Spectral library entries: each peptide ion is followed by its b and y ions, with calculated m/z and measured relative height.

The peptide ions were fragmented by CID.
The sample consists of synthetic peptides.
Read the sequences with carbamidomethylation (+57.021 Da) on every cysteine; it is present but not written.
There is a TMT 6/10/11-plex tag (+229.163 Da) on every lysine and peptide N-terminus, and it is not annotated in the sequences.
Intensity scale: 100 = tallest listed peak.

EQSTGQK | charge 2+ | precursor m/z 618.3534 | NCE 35
331.705: 38 <y(4)^2>
359.213: 76 <b(1)>
375.221: 6 <y(5)^2>
376.276: 67 <y(1)>
439.251: 3 <y(6)^2>
487.271: 64 <b(2)>
504.334: 29 <y(2)>
561.356: 75 <y(3)>
574.303: 54 <b(3)>
662.403: 54 <y(4)>
675.351: 38 <b(4)>
732.373: 24 <b(5)>
749.435: 100 <y(5)>
860.431: 85 <b(6)>
877.494: 69 <y(6)>

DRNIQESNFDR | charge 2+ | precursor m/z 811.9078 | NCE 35
290.146: 1 <y(2)>
345.197: 9 <b(1)>
428.746: 1 <b(5)^2>
437.214: 2 <y(3)>
493.267: 2 <b(6)^2>
501.298: 4 <b(2)>
536.783: 3 <b(7)^2>
551.257: 1 <y(4)>
593.804: 3 <b(8)^2>
615.341: 4 <b(3)>
638.289: 32 <y(5)>
639.813: 100 <y(10)^2>
667.339: 4 <b(9)^2>
724.852: 59 <b(10)^2>
728.425: 3 <b(4)>
767.332: 5 <y(6)>
856.484: 6 <b(5)>
895.390: 3 <y(7)>
985.526: 23 <b(6)>
1008.474: 6 <y(8)>
1072.558: 1 <b(7)>
1122.517: 10 <y(9)>
1186.601: 2 <b(8)>
1278.619: 2 <y(10)>
1333.670: 1 <b(9)>
1448.697: 61 <b(10)>

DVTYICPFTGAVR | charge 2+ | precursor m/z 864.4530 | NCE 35
345.224: 70 <y(3)>
402.246: 23 <y(4)>
444.266: 39 <b(2)>
503.294: 6 <y(5)>
545.313: 47 <b(3)>
642.824: 3 <y(11)^2>
650.362: 6 <y(6)>
708.377: 74 <b(4)>
747.415: 62 <y(7)>
821.461: 90 <b(5)>
907.445: 100 <y(8)>
981.491: 80 <b(6)>
1020.530: 68 <y(9)>
1078.544: 2 <b(7)>
1183.593: 63 <y(10)>
1225.612: 12 <b(8)>
1284.641: 90 <y(11)>
1326.660: 15 <b(9)>
1383.709: 56 <y(12)>
1454.719: 10 <b(11)>
1553.787: 22 <b(12)>

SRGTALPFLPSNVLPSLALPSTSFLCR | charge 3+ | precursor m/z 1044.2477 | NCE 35
456.777: 1 <b(7)^2>
530.325: 2 <b(3)>
586.853: 8 <b(9)^2>
595.302: 1 <y(4)>
724.882: 6 <y(13)^2>
735.917: 18 <b(12)^2>
781.424: 4 <y(14)^2>
783.382: 1 <y(6)>
785.451: 43 <b(13)^2>
815.494: 9 <b(6)>
841.993: 100 <b(14)^2>
870.414: 2 <y(7)>
890.520: 3 <b(15)^2>
934.036: 5 <b(16)^2>
967.467: 53 <y(8)>
980.022: 6 <y(18)^2>
990.578: 12 <b(17)^2>
1026.096: 28 <b(18)^2>
1059.615: 3 <b(8)>
1080.551: 12 <y(9)>
1082.638: 57 <b(19)^2>
1151.588: 14 <y(10)>
1158.625: 3 <y(21)^2>
1172.699: 16 <b(9)>
1174.681: 2 <b(21)^2>
1225.204: 1 <b(22)^2>
1264.672: 3 <y(11)>
1268.720: 1 <b(23)^2>
1351.704: 3 <y(12)>
1398.797: 2 <b(25)^2>
1448.757: 66 <y(13)>
1470.827: 1 <b(12)>
1478.812: 2 <b(26)^2>
1561.841: 11 <y(14)>
1569.895: 5 <b(13)>
1660.909: 1 <y(15)>
1682.979: 16 <b(14)>
1959.037: 3 <y(18)>

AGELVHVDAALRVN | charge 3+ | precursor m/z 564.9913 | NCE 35
388.230: 3 <y(3)>
418.745: 100 <b(6)^2>
468.279: 27 <b(7)^2>
487.271: 11 <b(3)>
497.775: 29 <y(9)^2>
501.314: 6 <y(4)>
525.793: 28 <b(8)^2>
547.309: 4 <y(10)^2>
572.352: 7 <y(5)>
596.830: 12 <b(10)^2>
600.355: 17 <b(4)>
603.851: 2 <y(11)^2>
643.389: 19 <y(6)>
653.372: 3 <b(11)^2>
696.883: 1 <y(13)^2>
699.424: 73 <b(5)>
731.422: 6 <b(12)^2>
758.416: 48 <y(7)>
780.957: 5 <b(13)^2>
836.483: 2 <b(6)>
857.484: 28 <y(8)>
994.543: 3 <y(9)>

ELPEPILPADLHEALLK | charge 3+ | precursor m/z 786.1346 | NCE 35
301.726: 3 <y(3)^2>
359.213: 16 <b(1)>
376.276: 68 <y(1)>
470.295: 26 <y(6)^2>
472.297: 28 <b(2)>
489.360: 68 <y(2)>
526.837: 30 <y(7)^2>
569.350: 5 <b(3)>
584.350: 7 <y(8)^2>
602.444: 60 <y(3)>
619.869: 3 <y(9)^2>
668.395: 57 <y(10)^2>
673.481: 100 <y(4)>
698.392: 57 <b(4)>
724.937: 23 <y(11)^2>
777.940: 9 <b(12)^2>
795.445: 3 <b(5)>
802.524: 73 <y(5)>
830.006: 32 <y(13)^2>
842.461: 80 <b(13)^2>
877.980: 61 <b(14)^2>
894.527: 2 <y(14)^2>
908.529: 39 <b(6)>
934.522: 87 <b(15)^2>
939.582: 34 <y(6)>
943.053: 15 <y(15)^2>
991.064: 31 <b(16)^2>
999.595: 13 <y(16)^2>
1021.613: 98 <b(7)>
1052.667: 6 <y(7)>
1167.693: 6 <y(8)>
1189.703: 6 <b(9)>
1238.731: 3 <y(9)>
1304.730: 37 <b(10)>
1335.783: 30 <y(10)>
1417.814: 33 <b(11)>
1448.867: 2 <y(11)>

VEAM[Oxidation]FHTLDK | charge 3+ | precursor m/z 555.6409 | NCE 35
376.276: 13 <y(1)>
421.750: 3 <y(5)^2>
458.281: 5 <b(2)>
480.744: 21 <b(6)^2>
491.303: 18 <y(2)>
495.285: 2 <y(6)^2>
529.318: 100 <b(3)>
531.268: 17 <b(7)^2>
587.810: 3 <b(8)^2>
604.387: 25 <y(3)>
645.323: 8 <b(9)^2>
676.354: 5 <b(4)>
705.434: 26 <y(4)>
823.422: 8 <b(5)>
842.493: 1 <y(5)>

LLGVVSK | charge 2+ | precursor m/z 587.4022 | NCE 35
343.254: 65 <b(1)>
376.276: 21 <y(1)>
456.338: 63 <b(2)>
463.308: 55 <y(2)>
513.360: 45 <b(3)>
562.376: 72 <y(3)>
612.428: 52 <b(4)>
661.445: 23 <y(4)>
711.497: 37 <b(5)>
718.466: 100 <y(5)>
798.529: 11 <b(6)>
831.550: 93 <y(6)>